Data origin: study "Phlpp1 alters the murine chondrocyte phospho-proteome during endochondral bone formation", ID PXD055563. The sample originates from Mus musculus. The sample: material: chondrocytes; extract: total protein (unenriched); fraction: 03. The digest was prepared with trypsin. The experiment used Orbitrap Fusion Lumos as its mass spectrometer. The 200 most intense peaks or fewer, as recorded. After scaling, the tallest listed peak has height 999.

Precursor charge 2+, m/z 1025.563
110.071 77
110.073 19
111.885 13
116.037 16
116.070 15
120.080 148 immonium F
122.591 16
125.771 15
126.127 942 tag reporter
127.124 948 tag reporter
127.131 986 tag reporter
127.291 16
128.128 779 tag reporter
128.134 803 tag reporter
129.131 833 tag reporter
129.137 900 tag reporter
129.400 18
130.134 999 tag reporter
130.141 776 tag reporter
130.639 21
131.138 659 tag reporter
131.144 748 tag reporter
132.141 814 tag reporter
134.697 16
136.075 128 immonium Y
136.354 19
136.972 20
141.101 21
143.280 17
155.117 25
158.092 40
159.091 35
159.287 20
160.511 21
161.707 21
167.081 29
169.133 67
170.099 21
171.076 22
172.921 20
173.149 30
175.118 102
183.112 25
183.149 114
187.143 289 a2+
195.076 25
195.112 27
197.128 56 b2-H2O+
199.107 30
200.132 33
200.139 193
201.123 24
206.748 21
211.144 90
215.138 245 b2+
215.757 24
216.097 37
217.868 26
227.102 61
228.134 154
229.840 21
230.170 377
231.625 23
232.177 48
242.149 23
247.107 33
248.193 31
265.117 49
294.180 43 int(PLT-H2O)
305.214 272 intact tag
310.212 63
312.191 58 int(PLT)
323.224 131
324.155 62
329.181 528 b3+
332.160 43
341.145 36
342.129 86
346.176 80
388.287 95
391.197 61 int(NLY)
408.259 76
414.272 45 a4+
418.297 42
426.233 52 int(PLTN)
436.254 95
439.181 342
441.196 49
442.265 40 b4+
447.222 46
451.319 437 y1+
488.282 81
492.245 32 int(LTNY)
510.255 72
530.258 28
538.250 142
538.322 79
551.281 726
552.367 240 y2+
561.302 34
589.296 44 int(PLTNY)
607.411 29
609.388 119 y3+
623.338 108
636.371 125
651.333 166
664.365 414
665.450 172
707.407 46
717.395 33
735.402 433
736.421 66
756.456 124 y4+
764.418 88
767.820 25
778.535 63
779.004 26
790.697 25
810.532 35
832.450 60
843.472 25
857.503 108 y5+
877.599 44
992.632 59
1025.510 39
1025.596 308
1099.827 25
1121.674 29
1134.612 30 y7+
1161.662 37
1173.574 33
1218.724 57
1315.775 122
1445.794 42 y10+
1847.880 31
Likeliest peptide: TINLYPLTNYTFGTK(tmtpro), 99%
Modifications: a TMTpro tag on K15; Theoretical neutral mass: 2049.1107 Da; Matched intensity: 64%; Bonds covered: 10 of 14; Observed mass: 2049.111 Da; Stretches of unproven order: T1-I2, P6-T8, N9-Y10